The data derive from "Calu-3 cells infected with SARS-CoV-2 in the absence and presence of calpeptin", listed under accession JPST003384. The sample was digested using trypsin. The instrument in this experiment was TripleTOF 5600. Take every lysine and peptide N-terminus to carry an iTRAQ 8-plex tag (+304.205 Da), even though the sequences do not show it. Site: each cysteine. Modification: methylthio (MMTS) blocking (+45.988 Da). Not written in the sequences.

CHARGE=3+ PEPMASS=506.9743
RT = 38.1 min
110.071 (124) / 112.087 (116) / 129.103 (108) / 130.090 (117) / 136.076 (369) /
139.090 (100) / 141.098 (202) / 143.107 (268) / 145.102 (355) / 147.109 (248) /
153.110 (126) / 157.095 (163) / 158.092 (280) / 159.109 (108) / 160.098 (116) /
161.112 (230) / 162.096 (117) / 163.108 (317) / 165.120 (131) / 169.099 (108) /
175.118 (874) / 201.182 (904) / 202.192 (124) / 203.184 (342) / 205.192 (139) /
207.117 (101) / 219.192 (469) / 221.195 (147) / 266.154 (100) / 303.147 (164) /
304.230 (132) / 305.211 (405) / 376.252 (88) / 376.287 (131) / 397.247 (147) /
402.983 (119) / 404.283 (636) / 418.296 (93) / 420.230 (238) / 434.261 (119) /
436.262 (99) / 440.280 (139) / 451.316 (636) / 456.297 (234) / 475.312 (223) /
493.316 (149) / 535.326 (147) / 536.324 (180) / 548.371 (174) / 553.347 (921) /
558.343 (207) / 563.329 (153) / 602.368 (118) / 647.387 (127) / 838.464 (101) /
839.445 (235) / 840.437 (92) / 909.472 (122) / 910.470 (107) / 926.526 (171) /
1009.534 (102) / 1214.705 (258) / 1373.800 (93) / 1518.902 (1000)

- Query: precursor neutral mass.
  In daltons, 1517.901, from (m/z − 1.00728) × 3.

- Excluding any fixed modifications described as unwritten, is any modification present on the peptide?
  No, nothing to report.

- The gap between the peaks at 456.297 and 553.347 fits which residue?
  Observed 97.050, residue mass 97.053, matched to proline (P).

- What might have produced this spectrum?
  {"VATAYRPPALR": "near certain"}

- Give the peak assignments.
  * 175.118 = y1
* 456.297 = y4
* 553.347 = y5
* 404.283 = b1
* 475.312 = b2
* 158.092 = y1-NH3
* 536.324 = y5-NH3
* 926.526 = y8-NH3
* 1214.705 = b9-NH3
* 376.287 = a1
* 548.371 = a3
* 1518.902 = precursor
* 112.087 = immonium R-NH3
* 136.076 = immonium Y
* 305.211 = intact tag

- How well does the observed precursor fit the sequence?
  The calculated m/z is 506.9734, so the error is +1.7 ppm.